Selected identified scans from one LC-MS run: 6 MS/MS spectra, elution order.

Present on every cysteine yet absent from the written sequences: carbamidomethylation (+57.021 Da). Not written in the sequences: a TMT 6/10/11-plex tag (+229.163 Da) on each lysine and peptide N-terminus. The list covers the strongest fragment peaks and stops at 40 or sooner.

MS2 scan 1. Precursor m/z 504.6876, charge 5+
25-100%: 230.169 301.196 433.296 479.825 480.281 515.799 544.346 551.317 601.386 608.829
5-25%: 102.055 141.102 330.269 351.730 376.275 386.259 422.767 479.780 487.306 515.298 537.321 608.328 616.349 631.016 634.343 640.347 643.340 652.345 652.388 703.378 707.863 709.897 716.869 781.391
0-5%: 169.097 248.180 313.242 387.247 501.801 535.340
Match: KDAADAADSEEKPAGK (99%)
Precursor error: -1.3 ppm; Explained intensity: 91%; Bonds covered: 13 of 15; Order taken from the database: K1-D2, P13-A14
Annotation: {"immonium E": 102.06, "internal-PA-CO": 141.10, "internal-PA": 169.10, "whole tag": 230.17, "y4 2+": 301.20, "b2 2+": 351.73, "y1": 376.28, "b3 2+": 387.25, "b4 2+": 422.77, "y2": 433.30, "y5 2+": 479.83, "b5 2+": 480.28, "y3-NH3": 487.31, "b6 2+": 515.80, "y6-H2O 2+": 535.34, "y6 2+": 544.35, "b7 2+": 551.32, "y4": 601.39, "b8 2+": 608.83, "internal-EEK": 616.35, "b12 3+": 640.35, "b9-H2O 2+": 643.34, "b9 2+": 652.35, "y8 2+": 652.39, "internal-SEEK": 703.38, "b10-H2O 2+": 707.86, "y9 2+": 709.90, "b10 2+": 716.87, "b11 2+": 781.39}

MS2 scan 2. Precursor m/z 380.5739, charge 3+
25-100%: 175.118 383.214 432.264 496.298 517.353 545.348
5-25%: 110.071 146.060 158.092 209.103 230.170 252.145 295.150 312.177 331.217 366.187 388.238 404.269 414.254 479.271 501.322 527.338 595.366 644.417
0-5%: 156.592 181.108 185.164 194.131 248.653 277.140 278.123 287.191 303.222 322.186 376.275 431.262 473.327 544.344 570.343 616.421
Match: TTIVIAHR (99%)
Precursor error: -2.3 ppm; Explained intensity: 87%; Bonds covered: 7 of 7; Order taken from the database: none
Annotation: {"immonium H": 110.07, "y2 2+": 156.59, "y1-NH3": 158.09, "y1": 175.12, "internal-AH-CO": 181.11, "internal-AH": 209.10, "whole tag": 230.17, "y4 2+": 248.65, "y2-NH3": 295.15, "a1": 303.22, "y2": 312.18, "internal-IAH": 322.19, "b1": 331.22, "y3-NH3": 366.19, "y3": 383.21, "a2": 404.27, "b2-H2O": 414.25, "b2": 432.26, "y4-NH3": 479.27, "y4": 496.30, "a3": 517.35, "b3-H2O": 527.34, "b3": 545.35, "y5": 595.37, "a4": 616.42, "b4": 644.42}

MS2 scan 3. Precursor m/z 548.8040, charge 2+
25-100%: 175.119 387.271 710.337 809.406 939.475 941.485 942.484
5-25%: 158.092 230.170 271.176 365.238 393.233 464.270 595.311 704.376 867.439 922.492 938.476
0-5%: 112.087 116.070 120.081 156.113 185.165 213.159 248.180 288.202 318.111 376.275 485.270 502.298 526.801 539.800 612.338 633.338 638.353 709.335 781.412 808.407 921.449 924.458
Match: YAMDVIR (99%)
Precursor error: -1.4 ppm; Explained intensity: 70%; Bonds covered: 6 of 6; Order taken from the database: none
Annotation: {"immonium R-NH3": 112.09, "y1-NH3": 158.09, "y1": 175.12, "internal-VI-CO": 185.17, "internal-VI": 213.16, "whole tag": 230.17, "y2-NH3": 271.18, "y2": 288.20, "internal-AMD": 318.11, "a1": 365.24, "y3": 387.27, "b1": 393.23, "b2": 464.27, "y4-NH3": 485.27, "y4": 502.30, "prec-H2O 2+": 539.80, "b3": 595.31, "y5": 633.34, "y6": 704.38, "b4": 710.34, "a5": 781.41, "b5": 809.41, "b6": 922.49}

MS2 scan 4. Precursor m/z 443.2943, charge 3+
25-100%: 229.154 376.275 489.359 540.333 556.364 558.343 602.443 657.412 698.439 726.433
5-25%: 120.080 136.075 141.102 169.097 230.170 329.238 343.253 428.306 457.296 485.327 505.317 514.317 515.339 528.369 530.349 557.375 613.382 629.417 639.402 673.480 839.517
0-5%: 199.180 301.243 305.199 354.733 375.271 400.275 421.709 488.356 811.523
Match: IGGTPALLK (99%)
Precursor error: -2.3 ppm; Explained intensity: 69%; Bonds covered: 8 of 8; Order taken from the database: none
Annotation: {"internal-PA-CO": 141.10, "internal-PA": 169.10, "whole tag": 230.17, "b1": 343.25, "y1": 376.28, "b2": 400.28, "b3": 457.30, "y2": 489.36, "a4": 530.35, "b4-H2O": 540.33, "b4": 558.34, "y3": 602.44, "y4": 673.48, "a6": 698.44, "b6": 726.43, "a7": 811.52, "b7": 839.52}

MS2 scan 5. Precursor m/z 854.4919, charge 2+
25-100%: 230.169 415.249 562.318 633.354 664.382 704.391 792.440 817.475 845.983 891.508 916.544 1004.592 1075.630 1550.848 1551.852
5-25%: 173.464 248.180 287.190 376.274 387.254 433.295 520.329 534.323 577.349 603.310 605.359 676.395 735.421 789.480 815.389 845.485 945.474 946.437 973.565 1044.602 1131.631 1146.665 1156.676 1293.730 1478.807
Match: GQFAALVGASGSGK (99%)
Precursor error: -1.7 ppm; Explained intensity: 83%; Bonds covered: 13 of 13; Order taken from the database: none
Annotation: {"whole tag": 230.17, "b1": 287.19, "y1": 376.27, "a2": 387.25, "b2": 415.25, "y2": 433.30, "y3": 520.33, "a3": 534.32, "b3": 562.32, "y4": 577.35, "a4": 605.36, "b4": 633.35, "y5": 664.38, "a5": 676.40, "b5": 704.39, "y6": 735.42, "a6": 789.48, "y7": 792.44, "b6": 817.48, "prec-H2O 2+": 845.49, "prec-NH3 2+": 845.98, "y8": 891.51, "b7": 916.54, "b8": 973.57, "y9": 1004.59, "b9": 1044.60, "y10": 1075.63, "b10": 1131.63, "y11": 1146.67, "y12": 1293.73}

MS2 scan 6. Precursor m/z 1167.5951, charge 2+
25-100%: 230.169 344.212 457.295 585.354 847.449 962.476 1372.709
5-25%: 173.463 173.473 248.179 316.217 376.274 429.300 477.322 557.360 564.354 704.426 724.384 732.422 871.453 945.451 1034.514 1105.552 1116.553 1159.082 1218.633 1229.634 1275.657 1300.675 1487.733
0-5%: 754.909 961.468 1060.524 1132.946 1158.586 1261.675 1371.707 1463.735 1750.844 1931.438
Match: NIQFDDPGLAYFCSTK (99%)
Precursor error: -0.5 ppm; Explained intensity: 91%; Bonds covered: 15 of 15; Order taken from the database: none
Annotation: {"whole tag": 230.17, "a1": 316.22, "b1": 344.21, "y1": 376.27, "a2": 429.30, "b2": 457.30, "y2": 477.32, "a3": 557.36, "y3": 564.35, "b3": 585.35, "a4": 704.43, "y4": 724.38, "b4": 732.42, "b5": 847.45, "y5": 871.45, "b6-NH3": 945.45, "b6": 962.48, "y6": 1034.51, "y7": 1105.55, "b8": 1116.55, "prec-H2O 2+": 1158.59, "prec-NH3 2+": 1159.08, "y8": 1218.63, "b9": 1229.63, "y9": 1275.66, "b10": 1300.68, "y10": 1372.71, "b11": 1463.74, "y11": 1487.73}

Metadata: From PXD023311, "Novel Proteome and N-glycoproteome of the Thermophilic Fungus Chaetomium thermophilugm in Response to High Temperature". Organism of origin: Thermochaetoides thermophila. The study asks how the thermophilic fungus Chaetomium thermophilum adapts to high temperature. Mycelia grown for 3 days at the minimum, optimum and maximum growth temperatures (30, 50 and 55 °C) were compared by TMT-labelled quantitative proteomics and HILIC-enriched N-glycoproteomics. Digestion was done with trypsin. For these measurements the instrument was Q Exactive Plus and fragmentation was done by HCD.